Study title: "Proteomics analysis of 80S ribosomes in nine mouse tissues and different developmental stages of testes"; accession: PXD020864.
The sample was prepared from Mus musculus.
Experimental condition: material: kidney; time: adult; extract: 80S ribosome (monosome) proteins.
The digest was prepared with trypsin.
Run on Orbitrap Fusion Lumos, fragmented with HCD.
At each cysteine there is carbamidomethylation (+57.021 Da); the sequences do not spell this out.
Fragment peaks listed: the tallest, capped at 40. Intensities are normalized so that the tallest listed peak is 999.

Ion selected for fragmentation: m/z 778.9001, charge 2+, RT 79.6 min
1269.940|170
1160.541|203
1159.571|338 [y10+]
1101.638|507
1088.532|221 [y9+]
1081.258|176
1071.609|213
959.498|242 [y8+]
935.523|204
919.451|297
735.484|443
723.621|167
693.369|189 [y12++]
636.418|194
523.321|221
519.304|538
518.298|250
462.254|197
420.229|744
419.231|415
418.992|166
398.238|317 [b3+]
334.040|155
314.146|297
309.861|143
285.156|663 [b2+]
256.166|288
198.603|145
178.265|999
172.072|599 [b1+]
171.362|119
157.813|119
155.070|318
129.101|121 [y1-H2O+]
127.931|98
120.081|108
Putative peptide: [Carbamyl]-QLLAEMVQSHMVK - 40%; or none of these - 60%
Neutral mass: 1555.786 Da